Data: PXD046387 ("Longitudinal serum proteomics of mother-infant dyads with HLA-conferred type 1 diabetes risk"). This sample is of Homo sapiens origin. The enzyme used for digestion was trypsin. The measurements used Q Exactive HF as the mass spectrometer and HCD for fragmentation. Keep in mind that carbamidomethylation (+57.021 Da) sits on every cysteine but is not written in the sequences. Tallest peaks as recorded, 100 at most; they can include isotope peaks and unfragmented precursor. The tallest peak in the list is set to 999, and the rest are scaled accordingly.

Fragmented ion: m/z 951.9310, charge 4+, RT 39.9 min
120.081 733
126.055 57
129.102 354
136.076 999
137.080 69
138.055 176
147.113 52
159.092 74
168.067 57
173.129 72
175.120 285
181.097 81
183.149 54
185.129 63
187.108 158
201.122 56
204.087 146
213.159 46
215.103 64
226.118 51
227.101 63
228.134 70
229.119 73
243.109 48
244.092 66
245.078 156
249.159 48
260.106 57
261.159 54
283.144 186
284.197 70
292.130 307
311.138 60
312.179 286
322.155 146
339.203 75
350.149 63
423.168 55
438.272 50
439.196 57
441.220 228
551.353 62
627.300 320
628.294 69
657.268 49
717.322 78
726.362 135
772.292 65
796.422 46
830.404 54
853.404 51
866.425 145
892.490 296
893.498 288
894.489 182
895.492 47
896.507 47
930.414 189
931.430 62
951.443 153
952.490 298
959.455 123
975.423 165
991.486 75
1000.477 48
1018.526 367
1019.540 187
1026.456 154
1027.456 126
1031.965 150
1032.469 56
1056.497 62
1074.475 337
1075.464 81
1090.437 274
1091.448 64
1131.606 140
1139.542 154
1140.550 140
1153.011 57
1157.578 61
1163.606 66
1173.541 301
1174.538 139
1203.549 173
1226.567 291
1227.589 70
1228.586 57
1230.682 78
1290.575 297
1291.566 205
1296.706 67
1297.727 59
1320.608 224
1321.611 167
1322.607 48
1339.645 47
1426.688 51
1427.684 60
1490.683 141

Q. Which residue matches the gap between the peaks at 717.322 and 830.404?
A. Observed difference: 113.082. Matching residue: leucine or isoleucine (L/I). Residue mass: 113.084.

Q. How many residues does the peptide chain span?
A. Length: 31 residues.

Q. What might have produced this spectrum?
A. VKDMENLEDVFYQMIDESQSLSLCGM(+15.99)VWEHR (98%)

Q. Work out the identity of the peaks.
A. 120.08 = imm. F, 136.08 = imm. Y, 137.08 = imm. Y isotope, 159.09 = imm. W, 173.13 = internal-SL-CO, 175.12 = y_1, 187.11 = internal-DV-CO, 201.12 = internal-SL, 215.10 = internal-DV, 228.13 = internal-NL, 229.12 = internal-ID, 244.09 = internal-EN, 245.08 = internal-ED, 260.11 = internal-QM, 283.14 = internal-FY-CO, 292.13 = internal-YQ, 311.14 = internal-FY, 312.18 = y_2, 423.17 = internal-YQM, 439.20 = internal-FYQ, 441.22 = y_3, 627.30 = y_4, 717.32 = b_6, 726.36 = y_5, 830.40 = b_7, 853.40 = y_14 2+, 866.43 = y_7-CH4SO, 930.41 = y_7, 959.46 = b_8, 975.42 = y_16 2+, 1026.46 = y_8-CH4SO, 1027.46 = y_8-CH4SO isotope, 1031.97 = y_17 2+, 1032.47 = y_17 2+ isotope, 1074.48 = b_9, 1090.44 = y_8, 1091.45 = y_8 isotope, 1139.54 = y_9-CH4SO, 1140.55 = y_9-CH4SO isotope, 1153.01 = y_19-NH3 2+, 1173.54 = b_10, 1174.54 = b_10 isotope, 1203.55 = y_9, 1226.57 = y_10-CH4SO, 1290.58 = y_10, 1320.61 = b_11, 1321.61 = b_11 isotope, 1322.61 = b_11 2nd isotope, 1339.65 = y_11-CH4SO, 1426.69 = y_12-CH4SO, 1427.68 = y_12-CH4SO isotope, 1490.68 = y_12